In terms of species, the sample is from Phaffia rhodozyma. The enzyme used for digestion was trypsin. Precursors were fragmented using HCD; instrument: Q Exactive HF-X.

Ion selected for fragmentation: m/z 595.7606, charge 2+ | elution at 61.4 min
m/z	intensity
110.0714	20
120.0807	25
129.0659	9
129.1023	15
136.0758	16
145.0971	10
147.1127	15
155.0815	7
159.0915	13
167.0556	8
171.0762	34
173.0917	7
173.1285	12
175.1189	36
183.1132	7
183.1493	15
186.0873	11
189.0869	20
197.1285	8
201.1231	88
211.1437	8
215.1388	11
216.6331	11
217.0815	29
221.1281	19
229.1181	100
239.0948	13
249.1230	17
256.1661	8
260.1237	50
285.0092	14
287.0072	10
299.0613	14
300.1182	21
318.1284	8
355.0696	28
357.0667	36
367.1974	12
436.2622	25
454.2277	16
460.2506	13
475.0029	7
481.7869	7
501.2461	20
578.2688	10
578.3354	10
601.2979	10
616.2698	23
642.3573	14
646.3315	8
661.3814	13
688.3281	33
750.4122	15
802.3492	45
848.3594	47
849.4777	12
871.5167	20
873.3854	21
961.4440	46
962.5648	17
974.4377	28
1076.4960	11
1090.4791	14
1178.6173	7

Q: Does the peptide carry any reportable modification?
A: None.

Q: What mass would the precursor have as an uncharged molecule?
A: Applying (m/z − 1.00728) × 2 yields 1189.507 Da.

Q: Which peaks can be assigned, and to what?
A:
ion	m/z
immonium Y	136.0758
immonium W	159.0915
y1	175.1189
a2	189.0869
b2	217.0815
b3-H2O	300.1182
b3	318.1284
y3	501.2461
y4	616.2698
y5	802.3492
y6	873.3854
y7	974.4377

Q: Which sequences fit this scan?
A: TDTAWDYYR, probability 99%
Likely co-fragmented peptide: VEIC(cam)SFSGYK (2+, m/z 595.28): y1 147.1127, b2 229.1181, y3 367.1974, y4 454.2277, y5 601.2979, y6 688.3281, y7 848.3594, y8 961.4440, y9 1090.4791